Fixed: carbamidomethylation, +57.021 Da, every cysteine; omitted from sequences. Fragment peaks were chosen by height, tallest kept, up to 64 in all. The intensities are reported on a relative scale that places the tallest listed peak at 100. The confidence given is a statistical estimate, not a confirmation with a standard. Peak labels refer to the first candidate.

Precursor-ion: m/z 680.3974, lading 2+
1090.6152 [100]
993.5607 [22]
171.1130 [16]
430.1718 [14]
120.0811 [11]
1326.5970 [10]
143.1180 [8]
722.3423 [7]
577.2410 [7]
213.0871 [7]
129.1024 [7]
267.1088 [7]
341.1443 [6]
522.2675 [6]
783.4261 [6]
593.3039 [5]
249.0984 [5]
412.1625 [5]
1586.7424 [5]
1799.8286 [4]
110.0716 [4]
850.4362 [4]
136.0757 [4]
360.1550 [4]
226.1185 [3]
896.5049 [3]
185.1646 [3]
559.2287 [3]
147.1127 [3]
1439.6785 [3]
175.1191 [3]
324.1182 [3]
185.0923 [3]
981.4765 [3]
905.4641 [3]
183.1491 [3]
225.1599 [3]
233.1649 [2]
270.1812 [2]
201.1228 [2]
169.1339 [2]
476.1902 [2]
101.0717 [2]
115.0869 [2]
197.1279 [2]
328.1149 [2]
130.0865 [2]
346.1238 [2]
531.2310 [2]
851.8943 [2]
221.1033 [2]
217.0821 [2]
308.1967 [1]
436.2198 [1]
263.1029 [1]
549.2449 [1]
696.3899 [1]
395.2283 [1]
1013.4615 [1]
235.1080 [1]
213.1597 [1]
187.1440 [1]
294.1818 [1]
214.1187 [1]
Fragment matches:
- y(1), 147.1127
- y(2), 294.1818
- y(3), 395.2283
- y(6), 696.3899
- y(7), 783.4261
- y(8), 896.5049
- y(9), 993.5607
- y(10), 1090.6152
- b(2), 171.1130
- b(3), 270.1812
- y(1)-18, 129.1024
- y(1)-17, 130.0865
- a(2), 143.1180
- int(VP-28), 169.1339
- int(VP), 197.1279
- int(IS), 201.1228
- int(PPI), 308.1967
- immonium F, 120.0811
Likeliest peptide: AVVPPISLSTTFK [very strong, 99%]
PTMs: none
Elemental formula: C64H106N14O18
Monoisotopic mass: 1358.7810 Da
Precursor error: -0.5 ppm
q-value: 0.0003
Protein: cystathionine gamma-lyase (NEMVEDRAFT_v1g184363, A7S143)
Protein positions: 33-45
Organism: Nematostella vectensis
Precursor neutral mass: 1358.780 Da
Residues the ladder does not order: A1-V2, L8-T10

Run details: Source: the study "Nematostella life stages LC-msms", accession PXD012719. The analysed material came from Nematostella vectensis. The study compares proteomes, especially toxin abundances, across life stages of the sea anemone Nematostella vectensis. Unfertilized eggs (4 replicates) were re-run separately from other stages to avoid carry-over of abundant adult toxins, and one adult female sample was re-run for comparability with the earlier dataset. Proteolysis: trypsin. Mass spectrometer: Q Exactive. Fragment peaks have been charge-reduced to 1+ wherever their charge could be determined.